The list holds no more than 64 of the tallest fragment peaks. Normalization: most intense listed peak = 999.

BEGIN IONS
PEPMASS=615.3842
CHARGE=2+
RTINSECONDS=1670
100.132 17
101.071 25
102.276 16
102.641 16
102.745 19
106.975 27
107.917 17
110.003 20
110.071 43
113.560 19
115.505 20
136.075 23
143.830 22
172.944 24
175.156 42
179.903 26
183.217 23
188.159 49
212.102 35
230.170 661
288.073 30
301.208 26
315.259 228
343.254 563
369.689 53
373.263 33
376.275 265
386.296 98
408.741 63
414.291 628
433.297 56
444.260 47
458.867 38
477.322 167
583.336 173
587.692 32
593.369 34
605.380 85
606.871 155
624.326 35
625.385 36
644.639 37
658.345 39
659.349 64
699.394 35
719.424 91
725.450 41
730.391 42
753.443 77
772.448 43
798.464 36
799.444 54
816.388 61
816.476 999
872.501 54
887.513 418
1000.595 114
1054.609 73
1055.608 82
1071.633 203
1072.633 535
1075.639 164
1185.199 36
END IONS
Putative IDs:
  (tmt)-LAPNQTK(tmt), 0.99
Mods: a TMT 6/10/11-plex tag on the N-terminus and a TMT 6/10/11-plex tag on K7; Elemental formula: C49[13C]8H98N12[15N]2O15; Precursor mass error: -0.5 ppm; Matched intensity: 66%; Bonds covered: 6 of 6; Source protein: Protein 4.1 (EPB41, A0ABI7ZZS3); Species: Felis catus; Observed mass: 1228.754 Da; Residues whose order the peaks leave open: none
Assignments:
y(1) 376.275
y(2) 477.322
y(3) 605.380
y(4) 719.424
y(5) 816.476
y(5) 2+ 408.741
y(6) 887.513
y(6) 2+ 444.260
b(1) 343.254
b(2) 414.291
b(4) 625.385
b(5) 753.443
y(5)-H2O 798.464
y(5)-NH3 799.444
a(1) 315.259
a(2) 386.296
a(5) 725.450
precursor-NH3 2+ 606.871
int. PN 212.102
imm Q 101.071
whole tag 230.170

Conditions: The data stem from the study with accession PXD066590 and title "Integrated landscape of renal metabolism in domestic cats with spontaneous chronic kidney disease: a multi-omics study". The sample originates from Felis catus. Recorded for this sample: material: kidney cortex. Protease for the digest: trypsin. Acquisition instrument: Orbitrap Fusion Lumos.